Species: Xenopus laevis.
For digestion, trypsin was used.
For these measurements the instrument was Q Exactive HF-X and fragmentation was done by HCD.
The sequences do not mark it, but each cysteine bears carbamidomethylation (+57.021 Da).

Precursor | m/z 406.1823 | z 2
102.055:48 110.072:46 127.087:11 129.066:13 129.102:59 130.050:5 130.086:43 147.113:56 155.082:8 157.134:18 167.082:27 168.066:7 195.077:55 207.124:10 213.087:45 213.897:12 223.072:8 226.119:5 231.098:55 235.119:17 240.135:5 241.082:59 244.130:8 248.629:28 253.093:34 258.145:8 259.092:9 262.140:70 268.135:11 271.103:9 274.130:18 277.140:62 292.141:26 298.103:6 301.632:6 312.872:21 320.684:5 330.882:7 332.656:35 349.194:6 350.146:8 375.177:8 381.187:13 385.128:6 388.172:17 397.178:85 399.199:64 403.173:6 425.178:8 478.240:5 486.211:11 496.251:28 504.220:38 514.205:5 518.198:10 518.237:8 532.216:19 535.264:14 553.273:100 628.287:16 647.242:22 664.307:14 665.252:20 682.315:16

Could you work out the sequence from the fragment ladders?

At charge 2+, a precursor m/z of 406.1823 gives a neutral mass of 810.350 Da.

From a start of water plus a proton (19.018), the y ions read from the C-terminal end:
y1 147.113: +128.095 = K
y2 262.140: +115.027 = D
y3 399.199: +137.059 = H
y4 496.251: +97.052 = P
y5 553.273: +57.022 = G
y6 682.315: +129.042 = E
From the last y ion to the intact peptide (MH+): 129.04 = E

b ions read from the N-terminal end; the starting point is a proton (1.007):
b2 259.092: +258.085 = possibly E + E
b(n) 665.252: +406.160 = residues left unassigned
Difference between MH+ less water and the last b ion: 128.09 = K

The matching peptide is EEGPHDK; 810.351 Da is its calculated mass.

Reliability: 99%
Labelled peaks:
ion	m/z
a1	102.055
immonium H	110.072
internal-GP-28	127.087
y1-18	129.102
y1-17	130.086
y1	147.113
internal-GP	155.082
internal-PH-28	207.124
a2	231.098
internal-PH	235.119
b2-18	241.082
y2-18	244.130
y4^2	248.629
internal-HD	253.093
b2	259.092
y2	262.140
y5-18^2	268.135
y5^2	277.140
internal-GPH	292.141
b3-18	298.103
y6-18^2	332.656
internal-PHD	350.146
y3-18	381.187
parent-18^2	397.178
y3	399.199
y4-18	478.240
y4	496.251
b5-18	532.216
y5-18	535.264
y5	553.273
b6-18	647.242
y6-18	664.307
b6	665.252
y6	682.315